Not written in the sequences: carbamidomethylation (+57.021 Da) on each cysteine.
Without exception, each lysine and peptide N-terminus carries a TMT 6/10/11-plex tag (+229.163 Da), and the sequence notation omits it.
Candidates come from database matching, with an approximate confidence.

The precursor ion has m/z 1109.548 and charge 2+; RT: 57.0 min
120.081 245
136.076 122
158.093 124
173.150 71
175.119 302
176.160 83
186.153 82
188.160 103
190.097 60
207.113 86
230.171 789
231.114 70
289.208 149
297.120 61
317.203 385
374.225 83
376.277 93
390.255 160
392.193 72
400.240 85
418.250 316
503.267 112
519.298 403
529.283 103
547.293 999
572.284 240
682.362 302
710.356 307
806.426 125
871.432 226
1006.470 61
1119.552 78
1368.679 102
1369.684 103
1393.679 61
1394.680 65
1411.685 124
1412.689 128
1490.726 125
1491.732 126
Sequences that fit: unknown

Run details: Taxonomy: Mus musculus. Recorded for this sample: strain: C57BL/6 background; material: tibialis anterior muscle; health: mixed: healthy and Duchenne muscular dystrophy models; multiplexed genotypes: wild type, mdx, mdx52 (3 mice each); fraction: IEF fraction 33. The proteins had been digested by trypsin. Data were collected with HCD fragmentation on Q Exactive.